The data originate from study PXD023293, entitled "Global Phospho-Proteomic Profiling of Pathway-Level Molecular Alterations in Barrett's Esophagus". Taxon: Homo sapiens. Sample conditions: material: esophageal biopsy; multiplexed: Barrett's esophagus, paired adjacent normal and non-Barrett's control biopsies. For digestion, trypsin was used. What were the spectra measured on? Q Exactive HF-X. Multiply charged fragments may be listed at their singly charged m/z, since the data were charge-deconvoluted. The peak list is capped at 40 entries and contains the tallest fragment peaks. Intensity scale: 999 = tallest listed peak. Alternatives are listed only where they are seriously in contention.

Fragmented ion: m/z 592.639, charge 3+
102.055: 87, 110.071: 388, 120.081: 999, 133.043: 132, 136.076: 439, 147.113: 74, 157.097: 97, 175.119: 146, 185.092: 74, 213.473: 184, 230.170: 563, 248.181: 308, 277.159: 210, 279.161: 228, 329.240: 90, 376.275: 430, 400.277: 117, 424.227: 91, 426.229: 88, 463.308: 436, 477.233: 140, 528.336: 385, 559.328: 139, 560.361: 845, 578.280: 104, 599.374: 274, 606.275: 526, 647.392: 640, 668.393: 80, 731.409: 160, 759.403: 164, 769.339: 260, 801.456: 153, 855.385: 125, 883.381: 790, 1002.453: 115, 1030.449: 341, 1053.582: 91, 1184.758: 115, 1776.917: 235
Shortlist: {"(tmt)-SC(cam)EYNFVSPSK(tmt)": "99%"}
Modifications: a TMT 6/10/11-plex tag on the N-terminus, carbamidomethylation on C2 and a TMT 6/10/11-plex tag on K11
Calculated monoisotopic mass: 1774.8966 Da
Intensity explained: 66%
Bond coverage: 9 of 10
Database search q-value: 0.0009
Observed mass: 1774.895 Da
Termini: one end was not made by the enzyme
Fragment assignments:
mz,ion
376.275,y1 +K(tmt)
463.308,y2 +S
560.361,y3 +P
647.392,y4 +S
477.233,b2 +(tmt)-SC(cam)
606.275,b3 +E
769.339,b4 +Y
883.381,b5 +N
1030.449,b6 +F
578.280,a3
855.385,a5
1002.453,a6
157.097,internal SP-CO
185.092,internal SP
102.055,imm. E
120.081,imm. F
133.043,imm. C(cam)
136.076,imm. Y
230.170,cleaved tag